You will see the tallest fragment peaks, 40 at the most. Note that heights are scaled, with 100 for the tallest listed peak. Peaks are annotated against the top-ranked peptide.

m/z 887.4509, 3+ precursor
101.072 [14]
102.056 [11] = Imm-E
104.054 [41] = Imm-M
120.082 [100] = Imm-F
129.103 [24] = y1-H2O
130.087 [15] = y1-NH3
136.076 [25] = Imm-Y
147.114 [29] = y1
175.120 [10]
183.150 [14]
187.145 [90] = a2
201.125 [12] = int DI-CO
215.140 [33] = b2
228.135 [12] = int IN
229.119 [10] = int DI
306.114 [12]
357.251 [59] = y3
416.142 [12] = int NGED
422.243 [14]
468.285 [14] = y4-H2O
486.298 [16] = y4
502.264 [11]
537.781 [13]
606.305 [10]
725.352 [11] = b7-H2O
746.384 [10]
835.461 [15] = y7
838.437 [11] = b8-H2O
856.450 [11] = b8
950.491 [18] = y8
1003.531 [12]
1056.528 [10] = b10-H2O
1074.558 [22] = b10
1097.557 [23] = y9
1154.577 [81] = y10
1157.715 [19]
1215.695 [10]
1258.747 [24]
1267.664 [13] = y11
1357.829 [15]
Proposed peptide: TINGEDILFAMSTLGFDSYVEPLK
Conf.: 90%
PTMs: none
Molecular formula: C121H186N26O39S
Error: +8.2 ppm
Backbone bonds with an ion: 11 of 23
Protein match: Nuclear transcription factor Y subunit beta (NFYB, P25208)
Location: 112-135

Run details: Source species: Homo sapiens. The sample was digested using trypsin. Dissociation method: HCD.